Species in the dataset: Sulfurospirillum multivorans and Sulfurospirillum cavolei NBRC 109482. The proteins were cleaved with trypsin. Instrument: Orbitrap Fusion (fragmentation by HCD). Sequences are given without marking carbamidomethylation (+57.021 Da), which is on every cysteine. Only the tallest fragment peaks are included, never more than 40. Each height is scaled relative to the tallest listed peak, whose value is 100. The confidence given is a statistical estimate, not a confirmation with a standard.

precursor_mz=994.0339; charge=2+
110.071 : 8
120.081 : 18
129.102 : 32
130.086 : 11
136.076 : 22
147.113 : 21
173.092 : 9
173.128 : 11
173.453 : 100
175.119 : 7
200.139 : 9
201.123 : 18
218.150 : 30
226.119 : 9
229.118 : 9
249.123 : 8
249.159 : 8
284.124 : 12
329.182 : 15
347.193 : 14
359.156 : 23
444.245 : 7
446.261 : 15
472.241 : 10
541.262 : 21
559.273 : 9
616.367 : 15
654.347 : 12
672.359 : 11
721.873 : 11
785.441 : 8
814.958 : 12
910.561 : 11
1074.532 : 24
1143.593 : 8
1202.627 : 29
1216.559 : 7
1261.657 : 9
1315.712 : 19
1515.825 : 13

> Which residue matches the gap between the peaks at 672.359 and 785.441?
Between the peaks lies a gap of 113.082, matching leucine or isoleucine (L/I), for which the residue mass is 113.084.

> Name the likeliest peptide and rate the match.
ATADISLLKDDIDAVVEAK
Probability: 0.99
Could also be: none in contention

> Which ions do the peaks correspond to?
129.10 = y1-H2O; 130.09 = y1-NH3; 147.11 = y1; 173.09 = b2; 200.14 = y2-H2O; 201.12 = y2-NH3; 218.15 = y2; 226.12 = b3-H2O; 229.12 = int DI; 329.18 = y3-H2O; 347.19 = y3; 359.16 = b4; 444.25 = a5; 446.26 = y4; 472.24 = b5; 541.26 = b6-H2O; 559.27 = b6; 616.37 = y6; 654.35 = b7-H2O; 672.36 = b7; 721.87 = b14(2+); 785.44 = b8; 814.96 = y15(2+); 1074.53 = y10; 1143.59 = b11; 1202.63 = y11; 1315.71 = y12; 1515.83 = y14

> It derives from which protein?
P-type Zn(2+) transporter (SMUL_2748, A0AA86AQK7, Sulfurospirillum multivorans), residues 619 to 637.

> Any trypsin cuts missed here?
It contains 1, located after K9.